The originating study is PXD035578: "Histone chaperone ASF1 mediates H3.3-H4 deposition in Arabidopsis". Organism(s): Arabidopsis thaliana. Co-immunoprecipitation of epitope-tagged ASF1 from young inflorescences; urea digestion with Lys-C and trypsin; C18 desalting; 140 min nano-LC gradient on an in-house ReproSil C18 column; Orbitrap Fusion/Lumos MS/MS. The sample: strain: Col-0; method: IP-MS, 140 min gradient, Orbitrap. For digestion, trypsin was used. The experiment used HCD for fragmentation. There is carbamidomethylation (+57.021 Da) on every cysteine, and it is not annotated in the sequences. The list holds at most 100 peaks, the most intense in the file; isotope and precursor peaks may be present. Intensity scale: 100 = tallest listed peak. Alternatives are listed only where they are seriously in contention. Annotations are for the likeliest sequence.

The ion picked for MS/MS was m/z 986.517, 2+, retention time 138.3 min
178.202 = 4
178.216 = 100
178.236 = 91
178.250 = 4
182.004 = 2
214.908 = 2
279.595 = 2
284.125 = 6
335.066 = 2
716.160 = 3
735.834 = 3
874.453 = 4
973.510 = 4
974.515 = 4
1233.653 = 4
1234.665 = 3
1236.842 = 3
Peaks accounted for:
874.453 → y7
973.510 → y8
1233.653 → y10
974.515 → y8 iso1
1234.665 → y10 iso1
Shortlist: {"INPADVEFIVNELEIEK": "60%"}
Measured neutral mass: 1971.019 Da